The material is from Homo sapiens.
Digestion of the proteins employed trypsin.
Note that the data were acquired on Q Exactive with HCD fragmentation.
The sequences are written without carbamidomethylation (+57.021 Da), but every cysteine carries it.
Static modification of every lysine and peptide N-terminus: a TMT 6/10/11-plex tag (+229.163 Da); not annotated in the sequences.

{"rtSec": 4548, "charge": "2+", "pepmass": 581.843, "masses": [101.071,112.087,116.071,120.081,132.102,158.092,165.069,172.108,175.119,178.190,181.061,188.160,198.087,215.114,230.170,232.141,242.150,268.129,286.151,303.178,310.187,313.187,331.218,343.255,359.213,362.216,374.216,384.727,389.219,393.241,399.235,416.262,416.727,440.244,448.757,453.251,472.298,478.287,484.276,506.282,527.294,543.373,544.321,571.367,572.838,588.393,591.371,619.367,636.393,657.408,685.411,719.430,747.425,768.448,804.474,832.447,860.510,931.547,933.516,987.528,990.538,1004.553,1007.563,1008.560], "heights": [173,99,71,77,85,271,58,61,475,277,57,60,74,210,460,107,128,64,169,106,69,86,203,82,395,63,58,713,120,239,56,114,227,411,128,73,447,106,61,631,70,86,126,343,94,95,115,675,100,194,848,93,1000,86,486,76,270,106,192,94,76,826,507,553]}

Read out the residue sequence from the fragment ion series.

For precursor m/z 581.843 and charge 2+: neutral mass 1161.671 Da.

The y ladder begins at 19.018 (water plus a proton) and is read from the C-terminus:
y1 175.119: +156.101 = R
y2 232.141: +57.022 = G
y3 303.178: +71.037 = A
y4 416.262: +113.084 = L/I
y5 544.321: +128.059 = Q
y6 657.408: +113.087 = L/I
y7 804.474: +147.066 = F
Gap between the last y ion and the whole peptide (MH+): 358.20 = E with the terminal +229.16

Beginning at a proton (1.007), read the b ions from the N-terminus:
b1 359.213: +358.206 = E with the terminal +229.16
b2 506.282: +147.069 = F
b3 619.367: +113.085 = L/I
b4 747.425: +128.058 = Q
b5 860.510: +113.085 = L/I
b6 931.547: +71.037 = A
The last b ion falls 213.12 short of MH+ minus water, which corresponds to perhaps G + R, or N + V (order unknown)

Match: EFIQLAGR, calculated mass 1161.671 Da. The steps do not tell L from I, so the letters chosen there are not shown by the ladders.

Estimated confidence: secure
Peak identities: 175.12 y_1, 232.14 y_2, 303.18 y_3, 416.26 y_4, 544.32 y_5, 657.41 y_6, 804.47 y_7, 359.21 b_1, 506.28 b_2, 619.37 b_3, 747.43 b_4, 860.51 b_5, 931.55 b_6, 158.09 y_1-NH3, 215.11 y_2-NH3, 286.15 y_3-NH3, 399.24 y_4-NH3, 527.29 y_5-NH3, 331.22 a_1, 478.29 a_2, 591.37 a_3, 719.43 a_4, 572.84 p-H2O(2+), 242.15 internal IQ, 313.19 internal QLA, 389.22 internal FIQ, 101.07 immonium Q, 112.09 immonium R-NH3, 120.08 immonium F, 230.17 whole tag